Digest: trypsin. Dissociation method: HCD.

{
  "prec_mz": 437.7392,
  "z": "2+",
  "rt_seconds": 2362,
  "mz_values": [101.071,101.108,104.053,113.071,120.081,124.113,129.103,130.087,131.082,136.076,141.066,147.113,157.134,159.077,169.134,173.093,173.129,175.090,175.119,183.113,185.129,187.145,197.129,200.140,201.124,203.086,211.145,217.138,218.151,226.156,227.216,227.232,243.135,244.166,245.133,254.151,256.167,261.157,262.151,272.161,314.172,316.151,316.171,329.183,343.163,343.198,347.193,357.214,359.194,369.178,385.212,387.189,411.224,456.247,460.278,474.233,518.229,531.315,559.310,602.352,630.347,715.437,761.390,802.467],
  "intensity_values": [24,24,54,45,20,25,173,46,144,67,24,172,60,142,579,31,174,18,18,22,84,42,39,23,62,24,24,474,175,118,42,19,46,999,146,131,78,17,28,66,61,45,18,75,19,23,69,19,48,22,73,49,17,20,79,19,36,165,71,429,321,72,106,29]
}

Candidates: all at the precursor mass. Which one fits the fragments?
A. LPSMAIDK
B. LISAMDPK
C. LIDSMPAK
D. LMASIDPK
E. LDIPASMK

LMASIDPK, labeled D. Count of matched b and y ions: 3 for A, 4 for B, 3 for C, 8 for D and 2 for E.

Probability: 99%
Annotated peaks: [(147.11, "y1"), (244.17, "y2"), (359.19, "y3"), (559.31, "y5"), (630.35, "y6"), (761.39, "y7"), (245.13, "b2"), (316.17, "b3"), (129.10, "y1-H2O"), (130.09, "y1-NH3"), (226.16, "y2-H2O"), (217.14, "a2"), (316.15, "int(SID)"), (387.19, "int(ASID)"), (101.11, "immonium K"), (104.05, "immonium M")]
Looks chimeric with: ASIAALEAK (2+, m/z 437.26): b2 159.08, y2 218.15, b3 272.16, b4 343.20, y3 347.19, y4 460.28, y5 531.32, y6 602.35, y7 715.44, y8 802.47